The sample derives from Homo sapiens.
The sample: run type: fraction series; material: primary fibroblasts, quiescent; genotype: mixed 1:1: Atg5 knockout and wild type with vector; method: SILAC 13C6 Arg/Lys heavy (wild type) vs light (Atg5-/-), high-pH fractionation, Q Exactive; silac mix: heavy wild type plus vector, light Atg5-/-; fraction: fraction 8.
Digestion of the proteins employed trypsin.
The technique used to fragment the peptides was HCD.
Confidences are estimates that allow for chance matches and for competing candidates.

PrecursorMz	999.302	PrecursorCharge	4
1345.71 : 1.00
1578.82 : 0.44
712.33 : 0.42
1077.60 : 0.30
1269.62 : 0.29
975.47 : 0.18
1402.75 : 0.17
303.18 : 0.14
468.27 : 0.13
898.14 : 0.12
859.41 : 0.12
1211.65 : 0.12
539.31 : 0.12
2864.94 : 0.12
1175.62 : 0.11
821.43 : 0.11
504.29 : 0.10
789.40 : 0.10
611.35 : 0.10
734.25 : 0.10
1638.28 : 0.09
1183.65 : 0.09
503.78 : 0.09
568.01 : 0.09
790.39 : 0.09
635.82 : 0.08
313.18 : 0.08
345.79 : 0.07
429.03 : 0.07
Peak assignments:
313.18 b3
611.35 b6
712.33 y6
859.41 y7
1077.60 b11
1175.62 y21++
1269.62 y11
1345.71 y25++
1578.82 y14
Candidate peptides:
#1 IQANLAINPAALLPTAASQISEVKPVLPELAFPSSEHR with an M+1 precursor: 60%